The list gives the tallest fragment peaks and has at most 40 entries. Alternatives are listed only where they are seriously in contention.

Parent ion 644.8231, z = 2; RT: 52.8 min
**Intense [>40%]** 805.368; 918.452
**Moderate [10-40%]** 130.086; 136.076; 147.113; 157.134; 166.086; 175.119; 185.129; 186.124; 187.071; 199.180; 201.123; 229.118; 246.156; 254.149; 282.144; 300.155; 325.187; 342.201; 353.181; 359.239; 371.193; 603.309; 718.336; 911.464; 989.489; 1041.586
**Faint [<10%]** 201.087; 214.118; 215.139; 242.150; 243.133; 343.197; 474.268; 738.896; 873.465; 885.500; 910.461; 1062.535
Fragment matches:
y7 805.368
y8 918.452
y1 175.119
y9 989.489
int. IS 201.123
y6 718.336
b3 300.155
b2 187.071
y5 603.309
b3-H2O 282.144
b4-H2O 353.181
y3 359.239
y2 246.156
int. DL 229.118
int. LA-CO 157.134
b4 371.193
int. LA 185.129
int. GLA 242.150
y4 474.268
a4 343.197
Top candidate: EGLAISDEDLAR
Conf.: 99%
Alternatives: none
Modifications: none | Formula: C53H89N15O22 | Intensity explained: 68% | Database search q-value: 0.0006 | Measured neutral mass: 1287.632 Da | Residues whose order the peaks leave open: E1-G2

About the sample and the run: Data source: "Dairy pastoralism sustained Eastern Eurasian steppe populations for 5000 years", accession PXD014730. The sample: organism: Homo sapiens (ancient); material: dental calculus; extract: demineralized, SP3 protein extraction. The digest was prepared with trypsin. The instrument was Q Exactive.